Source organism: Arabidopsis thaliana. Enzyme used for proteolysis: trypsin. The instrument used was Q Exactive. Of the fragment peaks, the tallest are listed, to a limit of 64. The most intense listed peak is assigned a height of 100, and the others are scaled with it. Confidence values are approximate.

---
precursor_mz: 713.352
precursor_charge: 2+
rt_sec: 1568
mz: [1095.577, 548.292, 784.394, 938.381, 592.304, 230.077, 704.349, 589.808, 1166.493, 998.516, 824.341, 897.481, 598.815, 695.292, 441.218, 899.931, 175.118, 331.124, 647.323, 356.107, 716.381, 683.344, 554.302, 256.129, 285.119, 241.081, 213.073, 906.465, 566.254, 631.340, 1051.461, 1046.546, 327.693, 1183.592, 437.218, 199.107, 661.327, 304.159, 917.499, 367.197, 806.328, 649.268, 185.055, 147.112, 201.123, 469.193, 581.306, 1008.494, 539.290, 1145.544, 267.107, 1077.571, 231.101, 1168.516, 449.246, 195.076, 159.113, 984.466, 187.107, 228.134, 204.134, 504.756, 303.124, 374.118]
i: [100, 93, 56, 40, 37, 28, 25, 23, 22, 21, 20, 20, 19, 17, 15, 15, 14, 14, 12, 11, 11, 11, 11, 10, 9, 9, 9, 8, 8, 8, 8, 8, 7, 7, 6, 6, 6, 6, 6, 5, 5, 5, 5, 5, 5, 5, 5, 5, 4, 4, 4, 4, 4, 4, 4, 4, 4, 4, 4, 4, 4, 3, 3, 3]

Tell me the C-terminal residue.
That is arginine (R).

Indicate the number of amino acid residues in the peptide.
Its length is 12 residues.

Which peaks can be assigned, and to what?
y1+ 175.118
internal TP 199.107
b2+ 230.077
internal HE 267.107
a3+ 303.124
y2+ 304.159
b3+ 331.124
y3+ 441.218
y7++ 449.246
y9-H2O++ 539.290
y9++ 548.292
y4+ 554.302
y10-H2O++ 589.808
y10++ 598.815
y11-NH3++ 647.323
y5+ 683.344
parent-H2O++ 704.349
y6+ 784.394
y7+ 897.481
y8+ 998.516
y9-H2O+ 1077.571
y9+ 1095.577

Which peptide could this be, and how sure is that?
1. DNTPTITEIHER: very strong, 99%
Probably co-isolated: EEDLNEEEFDR, charge 2, m/z 712.79; its peaks: b3+ 374.118, y4+ 566.254, y6+ 824.341, y7+ 938.381, y8+ 1051.461, y9+ 1166.493